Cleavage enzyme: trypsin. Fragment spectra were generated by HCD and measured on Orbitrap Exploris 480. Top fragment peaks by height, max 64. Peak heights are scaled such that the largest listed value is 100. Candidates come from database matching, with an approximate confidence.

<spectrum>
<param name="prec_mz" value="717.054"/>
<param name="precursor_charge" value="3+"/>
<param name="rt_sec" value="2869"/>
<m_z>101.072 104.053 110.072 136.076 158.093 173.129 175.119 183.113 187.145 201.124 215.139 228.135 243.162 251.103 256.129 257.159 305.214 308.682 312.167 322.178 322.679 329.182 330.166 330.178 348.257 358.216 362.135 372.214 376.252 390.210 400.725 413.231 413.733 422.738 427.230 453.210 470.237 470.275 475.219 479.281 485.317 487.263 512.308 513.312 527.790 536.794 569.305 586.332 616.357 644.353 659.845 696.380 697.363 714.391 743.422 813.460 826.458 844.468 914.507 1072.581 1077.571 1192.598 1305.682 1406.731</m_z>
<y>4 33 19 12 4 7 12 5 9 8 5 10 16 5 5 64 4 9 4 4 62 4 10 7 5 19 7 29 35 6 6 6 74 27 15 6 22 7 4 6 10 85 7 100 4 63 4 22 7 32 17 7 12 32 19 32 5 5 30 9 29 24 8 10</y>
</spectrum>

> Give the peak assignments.
175.119,y(1) +R
390.210,y(4) +GTG
487.263,y(5) +P
586.332,y(6) +V
714.391,y(7) +Q
813.460,y(8) +V
914.507,y(9) +T
1077.571,y(10) +Y
1192.598,y(11) +D
1305.682,y(12) +L
1406.731,y(13) +T
376.252,b(1) +(tmtpro)-A
513.312,b(2) +H
257.159,b(2) 2+
644.353,b(3) +M
322.679,b(3) 2+
743.422,b(4) +V
372.214,b(4) 2+
844.468,b(5) +T
422.738,b(5) 2+
479.281,b(6) 2+ +L
1072.581,b(7) +D
536.794,b(7) 2+
158.093,y(1)-NH3
470.237,y(5)-NH3
569.305,y(6)-NH3
696.380,y(7)-H2O
697.363,y(7)-NH3
826.458,b(5)-H2O
413.733,b(5)-H2O 2+
470.275,b(6)-H2O 2+
527.790,b(7)-H2O 2+
659.845,b(9)-H2O 2+
348.257,a(1)
485.317,a(2)
616.357,a(3)
173.129,int. VT-CO
183.113,int. VT-H2O
187.145,int. TL-CO
201.124,int. VT
215.139,int. TL
228.135,int. VQ
256.129,int. PGT
329.182,int. TVQ
330.166,int. TLD
101.072,imm Q
104.053,imm M
110.072,imm H
136.076,imm Y
305.214,whole tag

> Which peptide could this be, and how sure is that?
(tmtpro)-AHMVTLDYTVQVPGTGR [very strong]